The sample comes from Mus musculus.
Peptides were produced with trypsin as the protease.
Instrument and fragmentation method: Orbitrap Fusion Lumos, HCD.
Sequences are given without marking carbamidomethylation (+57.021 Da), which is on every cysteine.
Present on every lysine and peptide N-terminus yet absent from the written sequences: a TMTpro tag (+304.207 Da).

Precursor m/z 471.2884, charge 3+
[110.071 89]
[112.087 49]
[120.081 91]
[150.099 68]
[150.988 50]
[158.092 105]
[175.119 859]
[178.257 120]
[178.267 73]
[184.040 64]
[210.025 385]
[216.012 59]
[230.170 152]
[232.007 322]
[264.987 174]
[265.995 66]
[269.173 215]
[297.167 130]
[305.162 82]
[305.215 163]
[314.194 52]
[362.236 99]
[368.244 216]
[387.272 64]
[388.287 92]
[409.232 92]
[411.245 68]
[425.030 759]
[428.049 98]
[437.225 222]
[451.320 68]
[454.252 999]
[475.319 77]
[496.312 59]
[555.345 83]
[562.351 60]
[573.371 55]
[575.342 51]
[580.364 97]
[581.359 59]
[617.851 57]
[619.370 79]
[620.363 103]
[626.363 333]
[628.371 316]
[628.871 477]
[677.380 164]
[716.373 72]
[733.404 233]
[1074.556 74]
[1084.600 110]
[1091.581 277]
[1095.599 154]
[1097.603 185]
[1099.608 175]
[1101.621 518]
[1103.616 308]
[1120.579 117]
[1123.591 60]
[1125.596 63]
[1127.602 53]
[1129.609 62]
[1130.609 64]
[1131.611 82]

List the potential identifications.
GLSDKQR - 99%

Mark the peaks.
| m/z | ion |
|---|---|
| 112.087 | imm R-NH3 |
| 158.092 | y(1)-NH3+ |
| 175.119 | y(1)+ |
| 305.215 | tag ion |
| 362.236 | b(1)+ |
| 368.244 | y(3)++ |
| 475.319 | b(2)+ |
| 555.345 | b(5)++ |
| 562.351 | b(3)+ |
| 619.370 | b(6)++ |
| 677.380 | b(4)+ |

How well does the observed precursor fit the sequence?
The theoretical m/z is 471.2886, which gives an error of -0.5 ppm.